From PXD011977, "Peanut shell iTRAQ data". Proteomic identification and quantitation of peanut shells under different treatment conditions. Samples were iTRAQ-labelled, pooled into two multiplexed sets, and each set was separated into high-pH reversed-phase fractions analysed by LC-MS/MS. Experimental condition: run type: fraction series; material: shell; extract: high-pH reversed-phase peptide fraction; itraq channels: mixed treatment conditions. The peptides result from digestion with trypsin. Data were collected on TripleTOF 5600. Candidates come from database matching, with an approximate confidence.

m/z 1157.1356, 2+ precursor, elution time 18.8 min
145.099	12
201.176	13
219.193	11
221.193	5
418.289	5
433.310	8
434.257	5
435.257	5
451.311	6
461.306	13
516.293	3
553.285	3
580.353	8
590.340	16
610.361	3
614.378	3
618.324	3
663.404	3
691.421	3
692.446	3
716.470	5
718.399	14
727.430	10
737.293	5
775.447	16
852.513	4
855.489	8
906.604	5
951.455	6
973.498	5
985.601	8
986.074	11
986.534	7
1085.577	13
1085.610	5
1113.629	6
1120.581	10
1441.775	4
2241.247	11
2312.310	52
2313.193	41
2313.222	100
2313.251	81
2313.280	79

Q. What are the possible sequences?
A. (itraq8)-GVEQGPQIDTEQFEK(itraq8) (firm)

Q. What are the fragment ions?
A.
| m/z | ion |
|---|---|
| 2313.222 | parent |
| 590.340 | b3 |
| 718.399 | b4 |
| 461.306 | b2 |
| 1085.577 | y6 |
| 727.430 | y3 |
| 433.310 | a2 |
| 580.353 | y2 |
| 855.489 | y4 |
| 1113.629 | b8 |
| 451.311 | y1 |
| 1441.775 | y9 |

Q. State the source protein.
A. aldehyde dehydrogenase (NAD(+)) (Ahy_B01g054897, A0A445AUI1), residues 377 to 391.

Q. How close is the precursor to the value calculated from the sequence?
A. Calculated m/z: 1157.1128; error: +19.7 ppm.

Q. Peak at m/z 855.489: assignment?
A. The annotation at m/z 855.489 is y4, which stands for the last 4 residues (QFEK), charge 1+.

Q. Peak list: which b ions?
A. b2, b3, b4 and b8.